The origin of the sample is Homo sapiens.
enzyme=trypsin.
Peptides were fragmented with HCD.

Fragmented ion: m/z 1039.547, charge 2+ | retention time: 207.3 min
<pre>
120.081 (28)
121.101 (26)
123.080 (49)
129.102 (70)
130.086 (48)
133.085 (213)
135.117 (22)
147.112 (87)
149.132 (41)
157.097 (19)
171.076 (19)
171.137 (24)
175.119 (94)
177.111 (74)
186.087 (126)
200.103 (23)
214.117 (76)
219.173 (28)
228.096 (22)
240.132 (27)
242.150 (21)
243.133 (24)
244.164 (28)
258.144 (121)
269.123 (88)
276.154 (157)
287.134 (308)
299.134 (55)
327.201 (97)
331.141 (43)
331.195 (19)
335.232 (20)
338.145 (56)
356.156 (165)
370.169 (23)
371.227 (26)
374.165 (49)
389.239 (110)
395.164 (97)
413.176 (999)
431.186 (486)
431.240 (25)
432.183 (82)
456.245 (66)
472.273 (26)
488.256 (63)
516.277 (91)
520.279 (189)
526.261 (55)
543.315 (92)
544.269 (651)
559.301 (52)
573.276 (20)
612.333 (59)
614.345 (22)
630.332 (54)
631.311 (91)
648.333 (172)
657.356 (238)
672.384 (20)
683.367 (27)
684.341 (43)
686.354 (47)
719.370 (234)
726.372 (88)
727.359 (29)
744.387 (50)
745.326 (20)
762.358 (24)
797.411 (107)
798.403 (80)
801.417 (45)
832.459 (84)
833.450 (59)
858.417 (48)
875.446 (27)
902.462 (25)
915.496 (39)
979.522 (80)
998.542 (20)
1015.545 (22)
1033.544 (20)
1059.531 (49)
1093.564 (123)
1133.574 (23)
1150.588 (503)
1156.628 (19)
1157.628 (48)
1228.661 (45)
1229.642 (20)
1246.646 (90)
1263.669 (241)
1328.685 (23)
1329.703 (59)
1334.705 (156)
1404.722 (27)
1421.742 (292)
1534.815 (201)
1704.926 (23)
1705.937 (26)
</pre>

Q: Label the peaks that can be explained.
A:
120.081,imm F
129.102,y1-H2O
130.086,y1-NH3
147.112,y1
186.087,b2
200.103,AQ internal
242.150,ALG internal
243.133,IE internal
258.144,y2-H2O
269.123,b3-H2O
276.154,y2
287.134,b3
331.141,AQM internal
356.156,b4-H2O
371.227,y3-H2O
374.165,b4
389.239,y3
413.176,b5-H2O
431.186,b5
516.277,a6
520.279,y4
526.261,b6-H2O
544.269,b6
630.332,y5-H2O
631.311,y5-NH3
648.333,y5
657.356,b7
719.370,y6
726.372,b8-H2O
744.387,b8
797.411,b9-H2O
832.459,y7
979.522,y8
1093.564,y9
1150.588,y10
1246.646,b13
1263.669,y11
1334.705,y12
1404.722,y13-NH3
1421.742,y13
1534.815,y14
1704.926,y16
1705.937,y16 isotope

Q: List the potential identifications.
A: {"(carb)-AATSGILSALGNFLAQMIEK": 0.99}

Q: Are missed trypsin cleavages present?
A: No missed sites.

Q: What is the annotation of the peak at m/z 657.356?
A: The ion b7 accounts for m/z 657.356: the first 7 residues (AATSGIL), charge 1+.

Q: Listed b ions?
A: b2, b3, b4, b5, b6, b7, b8 and b13.